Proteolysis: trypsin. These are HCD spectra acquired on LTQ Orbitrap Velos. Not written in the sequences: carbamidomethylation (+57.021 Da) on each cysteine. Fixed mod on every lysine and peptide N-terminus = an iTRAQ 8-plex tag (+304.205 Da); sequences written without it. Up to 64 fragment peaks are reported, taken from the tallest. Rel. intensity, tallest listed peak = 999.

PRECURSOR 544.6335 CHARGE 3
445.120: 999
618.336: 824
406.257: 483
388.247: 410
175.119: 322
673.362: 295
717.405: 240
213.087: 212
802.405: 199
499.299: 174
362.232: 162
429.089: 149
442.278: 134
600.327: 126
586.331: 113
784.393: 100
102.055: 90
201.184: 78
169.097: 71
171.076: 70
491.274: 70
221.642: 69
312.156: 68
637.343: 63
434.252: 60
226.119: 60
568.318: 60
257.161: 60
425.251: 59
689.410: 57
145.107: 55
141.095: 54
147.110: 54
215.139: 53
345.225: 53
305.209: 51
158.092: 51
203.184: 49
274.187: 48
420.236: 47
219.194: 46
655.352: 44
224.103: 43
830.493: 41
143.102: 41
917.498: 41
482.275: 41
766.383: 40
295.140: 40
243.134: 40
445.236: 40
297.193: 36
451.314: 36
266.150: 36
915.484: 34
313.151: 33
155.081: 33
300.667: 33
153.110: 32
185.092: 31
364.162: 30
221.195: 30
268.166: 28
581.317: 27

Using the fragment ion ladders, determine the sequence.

Precursor m/z 544.6335, charge 3+, neutral mass 1630.879 Da.

y series, read from the C-terminus, starting from water plus a proton (19.018):
y1 175.119: +156.101 = R
y2 274.187: +99.068 = V
y3 345.225: +71.038 = A
y4 442.278: +97.053 = P
y5 499.299: +57.021 = G
y6 586.331: +87.032 = S
y7 673.362: +87.031 = S
y8 802.405: +129.043 = E
y9 915.484: +113.079 = L/I
What remains between the final y ion and the whole peptide (MH+)? 716.40 = a stretch that the mass alone does not identify

Starting from a proton (1.007), the b series reads from the N-terminus:
b1 406.257: +405.250 = T with the terminal +304.21
b3 618.336: +212.079 = a gap, perhaps D + P
b4 717.405: +99.069 = V
b5 830.493: +113.088 = L/I

Reading, N- to C-terminus: T<gap 212.079>VLESSGPAVR (unresolved stretches are given as masses). Any L could be I.

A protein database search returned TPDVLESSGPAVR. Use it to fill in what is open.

Gap 212.079 -> PD (212.080)
Whole peptide: calculated 1630.883 Da, measured 1630.879.

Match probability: 99%
Annotated peaks: {"b3+": 618.336, "b1+": 406.257, "y1+": 175.119, "y7+": 673.362, "b4+": 717.405, "internal PD": 213.087, "y8+": 802.405, "y5+": 499.299, "y4+": 442.278, "b3-H2O+": 600.327, "y6+": 586.331, "y8-H2O+": 784.393, "Imm-E": 102.055, "internal PA": 169.097, "y4++": 221.642, "internal PDV": 312.156, "internal GPA": 226.119, "y6-H2O+": 568.318, "y2-NH3+": 257.161, "y4-NH3+": 425.251, "a4+": 689.410, "internal LE-CO": 215.139, "y3+": 345.225, "tag ion": 305.209, "y1-NH3+": 158.092, "y2+": 274.187, "y7-H2O+": 655.352, "b5+": 830.493, "y5-NH3+": 482.275, "internal LE": 243.134, "y9+": 915.484, "internal SGPA": 313.151, "internal GP": 155.081, "internal PD-CO": 185.092, "internal PAV": 268.166}